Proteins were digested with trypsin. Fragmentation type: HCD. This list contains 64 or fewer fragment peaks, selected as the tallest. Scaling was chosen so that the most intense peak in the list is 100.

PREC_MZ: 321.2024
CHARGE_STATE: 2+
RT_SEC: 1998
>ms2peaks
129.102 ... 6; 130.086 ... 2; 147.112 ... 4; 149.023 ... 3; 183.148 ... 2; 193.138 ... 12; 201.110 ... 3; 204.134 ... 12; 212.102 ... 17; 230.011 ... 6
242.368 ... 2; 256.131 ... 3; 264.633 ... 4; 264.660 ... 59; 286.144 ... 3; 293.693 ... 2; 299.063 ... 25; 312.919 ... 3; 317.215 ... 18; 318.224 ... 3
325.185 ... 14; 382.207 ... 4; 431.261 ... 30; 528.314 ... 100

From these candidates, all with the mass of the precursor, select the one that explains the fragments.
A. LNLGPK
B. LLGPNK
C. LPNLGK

Candidate C: LPNLGK. Series b and y, matched ions: 3 for A, 3 for B and 7 for C.

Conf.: 99%
Annotated peaks:
ion	m/z
y1-H2O	129.102
y1-NH3	130.086
y1	147.112
a2	183.148
y2	204.134
PN internal	212.102
y5^2	264.660
y3	317.215
b3	325.185
PNLG internal	382.207
y4	431.261
y5	528.314